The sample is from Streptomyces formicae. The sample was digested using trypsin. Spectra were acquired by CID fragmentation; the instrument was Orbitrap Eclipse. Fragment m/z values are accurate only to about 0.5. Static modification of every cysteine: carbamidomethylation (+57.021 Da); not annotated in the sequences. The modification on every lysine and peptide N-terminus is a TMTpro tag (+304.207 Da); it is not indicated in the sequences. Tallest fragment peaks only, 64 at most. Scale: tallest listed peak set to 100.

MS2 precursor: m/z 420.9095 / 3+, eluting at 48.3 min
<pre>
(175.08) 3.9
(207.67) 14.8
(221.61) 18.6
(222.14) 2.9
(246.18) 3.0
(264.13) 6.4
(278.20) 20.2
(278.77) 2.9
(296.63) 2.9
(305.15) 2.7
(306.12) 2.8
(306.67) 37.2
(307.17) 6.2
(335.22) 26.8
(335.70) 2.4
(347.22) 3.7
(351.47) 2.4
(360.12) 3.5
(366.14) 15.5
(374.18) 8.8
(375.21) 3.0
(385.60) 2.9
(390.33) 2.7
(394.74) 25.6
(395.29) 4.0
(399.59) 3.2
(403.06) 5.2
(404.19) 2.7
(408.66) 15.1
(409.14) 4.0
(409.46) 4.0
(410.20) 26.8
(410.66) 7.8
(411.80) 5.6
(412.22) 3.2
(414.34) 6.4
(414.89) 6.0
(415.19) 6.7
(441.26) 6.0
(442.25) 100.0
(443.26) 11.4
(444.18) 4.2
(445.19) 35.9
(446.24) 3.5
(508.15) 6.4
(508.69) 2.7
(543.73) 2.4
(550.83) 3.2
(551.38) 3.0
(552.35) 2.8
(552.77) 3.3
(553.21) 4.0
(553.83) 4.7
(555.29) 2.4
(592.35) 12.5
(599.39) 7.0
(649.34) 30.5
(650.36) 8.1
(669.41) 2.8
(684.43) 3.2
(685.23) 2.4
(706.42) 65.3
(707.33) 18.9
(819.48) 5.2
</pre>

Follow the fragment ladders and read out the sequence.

The precursor has m/z 420.9095 and charge 3+, which gives a neutral mass of 1259.707 Da.

y series from the C-terminal end, starting value H2O + H+ (19.018):
y1 175.08: +156.06 = R
y2 246.18: +71.10 = A
y3 374.18: +128.00 = Q
y4 445.19: +71.01 = A
y5 592.35: +147.16 = F
y6 649.34: +56.99 = G
y7 706.42: +57.08 = G
y8 819.48: +113.06 = L/I
Subtracting the last y ion from MH+: 441.23 = H with the terminal +304.21

For the b series, read from the N-terminus and start from a proton (1.007):
b1 442.25: +441.24 = H with the terminal +304.21
b2 555.29: +113.04 = L/I
b 669.41: +114.12 = maybe N, or G + G

HLGGFAQAR matches; calculated mass 1259.706 Da. The steps do not tell L from I, so the letters chosen there are not shown by the ladders.

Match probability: 99%
Fragment matches: {"y1": 175.08, "b1 2+": 221.61, "y2": 246.18, "b2 2+": 278.20, "y5 2+": 296.63, "b3 2+": 306.67, "b4 2+": 335.22, "y3": 374.18, "y3 isotope": 375.21, "b5 2+": 408.66, "y8 2+": 410.20, "b1": 442.25, "b1 isotope": 443.26, "y4": 445.19, "y4 isotope": 446.24, "b2": 555.29, "y5": 592.35, "y6": 649.34, "y6 isotope": 650.36, "b4": 669.41, "y7": 706.42, "y7 isotope": 707.33, "y8": 819.48}